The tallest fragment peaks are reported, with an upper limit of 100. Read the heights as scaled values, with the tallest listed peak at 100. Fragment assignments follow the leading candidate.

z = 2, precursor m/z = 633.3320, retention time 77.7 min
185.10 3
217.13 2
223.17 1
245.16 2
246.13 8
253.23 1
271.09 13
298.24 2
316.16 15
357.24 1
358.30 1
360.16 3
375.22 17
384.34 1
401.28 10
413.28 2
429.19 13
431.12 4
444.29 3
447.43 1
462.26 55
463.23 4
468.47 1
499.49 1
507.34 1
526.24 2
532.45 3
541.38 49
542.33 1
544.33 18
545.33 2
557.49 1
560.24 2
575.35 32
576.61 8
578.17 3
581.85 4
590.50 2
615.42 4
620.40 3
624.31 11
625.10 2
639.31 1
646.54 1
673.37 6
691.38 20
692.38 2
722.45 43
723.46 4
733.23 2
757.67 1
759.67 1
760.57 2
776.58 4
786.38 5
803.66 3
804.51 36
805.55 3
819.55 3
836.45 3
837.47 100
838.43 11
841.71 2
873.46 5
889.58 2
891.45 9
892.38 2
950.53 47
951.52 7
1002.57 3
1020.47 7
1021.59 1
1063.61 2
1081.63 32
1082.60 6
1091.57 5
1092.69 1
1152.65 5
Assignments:
837.47 → y7
462.26 → y4
541.38 → y9(2+)
950.53 → y8
722.45 → y6
804.51 → b7
1081.63 → y9
575.35 → y5
691.38 → b6
544.33 → b5
375.22 → y3
316.16 → b3
429.19 → b4
624.31 → prec-H2O(2+)
838.43 → y7 isotope
401.28 → a4
891.45 → b8
246.13 → y2
951.52 → y8 isotope
1020.47 → b9
1082.60 → y9 isotope
673.37 → b6-H2O
786.38 → b7-H2O
1091.57 → b10
1152.65 → y10
873.46 → b8-H2O
723.46 → y6 isotope
463.23 → y4 isotope
1002.57 → b9-H2O
805.55 → b7 isotope
819.55 → y7-H2O
185.10 → b2
444.29 → y4-H2O
692.38 → b6 isotope
545.33 → b5 isotope
892.38 → b8 isotope
1092.69 → b10 isotope
1021.59 → b9 isotope
Top hit: LAMLDFLSEAR, near certain
Modifications: none; Chemical formula: C56H92N14O17S; Bond coverage: 10 of 10; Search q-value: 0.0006; Organism: Butyrivibrio fibrisolvens

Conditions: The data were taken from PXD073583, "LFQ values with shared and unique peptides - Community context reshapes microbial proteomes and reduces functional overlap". Experimental condition: medium: YCFA medium. Digestion was done with trypsin. Peptide fragmentation: CID. Low-resolution MS/MS; allow 0.5 m/z on fragment masses.